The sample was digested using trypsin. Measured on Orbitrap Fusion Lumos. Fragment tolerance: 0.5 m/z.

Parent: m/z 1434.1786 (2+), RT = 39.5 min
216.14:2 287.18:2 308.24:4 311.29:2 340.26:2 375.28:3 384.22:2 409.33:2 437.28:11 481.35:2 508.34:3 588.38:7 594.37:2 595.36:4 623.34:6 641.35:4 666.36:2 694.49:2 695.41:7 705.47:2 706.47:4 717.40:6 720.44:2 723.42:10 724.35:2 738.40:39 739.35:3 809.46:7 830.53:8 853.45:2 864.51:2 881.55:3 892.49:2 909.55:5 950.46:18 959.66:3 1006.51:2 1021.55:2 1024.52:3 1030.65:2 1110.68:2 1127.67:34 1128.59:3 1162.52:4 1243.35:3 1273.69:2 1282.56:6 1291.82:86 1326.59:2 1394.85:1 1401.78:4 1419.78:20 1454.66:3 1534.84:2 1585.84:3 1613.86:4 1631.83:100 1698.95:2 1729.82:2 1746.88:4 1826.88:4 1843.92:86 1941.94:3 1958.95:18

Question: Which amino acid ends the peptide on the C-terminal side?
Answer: It is arginine (R).

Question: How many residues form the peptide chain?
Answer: Peptide length = 25 residues.

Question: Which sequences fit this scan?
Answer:
* TNAPPLEWDPDPDEYPAELENVVTR (99%)

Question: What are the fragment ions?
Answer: 375.28 = y3 | 588.38 = y5 | 717.40 = y6 | 830.53 = y7 | 959.66 = y8 | 1030.65 = y9 | 1127.67 = y10 | 1419.78 = y12 | 1534.84 = y13 | 1631.83 = y14 | 1746.88 = y15 | 1843.92 = y16 | 1958.95 = y17 | 216.14 = b2 | 287.18 = b3 | 384.22 = b4 | 481.35 = b5 | 594.37 = b6 | 723.42 = b7 | 909.55 = b8 | 1024.52 = b9 | 1273.69 = y11-NH3 | 1401.78 = y12-H2O | 1613.86 = y14-H2O | 1729.82 = y15-NH3 | 1826.88 = y16-NH3 | 1941.94 = y17-NH3 | 705.47 = b7-H2O | 706.47 = b7-NH3 | 892.49 = b8-NH3 | 1006.51 = b9-H2O | 695.41 = a7 | 881.55 = a8 | 724.35 = b7 isotope | 1128.59 = y10 isotope

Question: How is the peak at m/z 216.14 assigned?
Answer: The peak at m/z 216.14 comes from b2, that is, the first 2 residues (TN), charge 1+.